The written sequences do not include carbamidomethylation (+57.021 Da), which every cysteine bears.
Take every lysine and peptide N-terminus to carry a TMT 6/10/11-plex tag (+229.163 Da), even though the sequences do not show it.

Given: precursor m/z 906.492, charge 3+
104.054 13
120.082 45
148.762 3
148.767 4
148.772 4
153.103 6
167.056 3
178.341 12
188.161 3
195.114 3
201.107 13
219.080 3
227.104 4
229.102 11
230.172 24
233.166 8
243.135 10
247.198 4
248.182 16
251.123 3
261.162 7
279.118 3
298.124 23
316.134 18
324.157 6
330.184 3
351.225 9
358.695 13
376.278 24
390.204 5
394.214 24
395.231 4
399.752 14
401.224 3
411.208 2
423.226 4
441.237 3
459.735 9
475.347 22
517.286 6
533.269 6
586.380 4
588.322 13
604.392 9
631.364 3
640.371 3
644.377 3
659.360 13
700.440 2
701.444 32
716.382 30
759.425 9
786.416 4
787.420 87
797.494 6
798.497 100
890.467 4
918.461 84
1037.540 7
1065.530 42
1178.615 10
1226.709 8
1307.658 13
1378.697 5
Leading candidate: GTEAAGAMFLEAIPMSIPPEVK
Estimated confidence: almost certain
Elemental formula: C117[13C]8H203N25[15N]2O35S2 | Monoisotopic mass: 2716.4585 Da | Matched intensity: 85% | From protein: Alpha-1-antitrypsin (SERPINA1, P01009) | Residues: 368-389 | Protein's organism: Homo sapiens | Order taken from the database: G1-E3, P14-I17
Fragment assignments: 376.278 is y1 | 475.347 is y2 | 604.392 is y3 | 701.444 is y4 | 351.225 is y4^2 | 798.497 is y5 | 399.752 is y5^2 | 1226.709 is y9 | 517.286 is b3 | 588.322 is b4 | 659.360 is b5 | 716.382 is b6 | 787.420 is b7 | 918.461 is b8 | 1065.530 is b9 | 1178.615 is b10 | 1307.658 is b11 | 1378.697 is b12 | 586.380 is y3-H2O | 631.364 is a5 | 759.425 is a7 | 890.467 is a8 | 1037.540 is a9 | 195.114 is int(PP) | 201.107 is int(PM-CO) | 219.080 is int(MS) | 227.104 is int(PE) | 229.102 is int(PM) | 233.166 is int(FL-CO) | 243.135 is int(LE) | 251.123 is int(MF-CO) | 261.162 is int(FL) | 279.118 is int(MF) | 298.124 is int(PMS-H2O) | 316.134 is int(PMS) | 324.157 is int(PPE) | 390.204 is int(FLE) | 395.231 is int(SIPP) | 423.226 is int(PPEV) | 104.054 is Imm-M | 120.082 is Imm-F | 230.172 is cleaved tag

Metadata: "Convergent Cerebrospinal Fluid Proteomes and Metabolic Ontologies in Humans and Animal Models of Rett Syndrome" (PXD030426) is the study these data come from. The study's record names Homo sapiens and Rattus norvegicus. Proteins were cut into peptides with trypsin. Mass spectrometer: Orbitrap Fusion Lumos. Fragmentation method: HCD.